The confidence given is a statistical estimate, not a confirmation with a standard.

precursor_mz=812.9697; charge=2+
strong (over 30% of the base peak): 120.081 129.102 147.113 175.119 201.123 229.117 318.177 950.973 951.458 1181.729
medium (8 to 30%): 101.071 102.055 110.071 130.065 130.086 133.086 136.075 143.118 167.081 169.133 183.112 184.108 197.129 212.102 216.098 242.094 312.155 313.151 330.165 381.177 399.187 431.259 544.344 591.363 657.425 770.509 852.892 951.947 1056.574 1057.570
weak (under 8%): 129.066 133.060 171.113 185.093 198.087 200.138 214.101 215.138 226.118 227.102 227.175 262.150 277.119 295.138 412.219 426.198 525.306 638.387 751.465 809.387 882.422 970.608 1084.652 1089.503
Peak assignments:
y1 147.113
y3 318.177
y4 431.259
y5 544.344
y6 657.425
y7 770.509
y10 1084.652
y11 1181.729
y11^2 591.363
b2 229.117
b3 330.165
y1-H2O 129.102
y1-NH3 130.086
b3-H2O 312.155
b4-H2O 426.198
a2 201.123
int(TNP-H2O) 295.138
int(TNP) 313.151
int(PNTV) 412.219
int(PNTVII) 638.387
Peptide candidates:
1. N(+0.98)LTNPNTVIILIGNK	99%
PTMs: deamidation on N1; Elemental formula: C72H125N19O23; Precursor mass error: +3.2 ppm; Share of listed intensity explained: 45%; Bond coverage: 10 of 14; Protein's organism: Homo sapiens; Residues the ladder does not order: N1-L2, N6-V8, G13-N14

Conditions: The biological source of the sample is Homo sapiens. Experimental condition: strain: primary erythroid progenitor (CFU-E) cells; material: whole cell lysate; clinical group: healthy donor; treatment: unstimulated, growth factor deprived; method: label-free LC-MS/MS, Q Exactive. Proteins were cut into peptides with trypsin. Fragment ions were generated by HCD.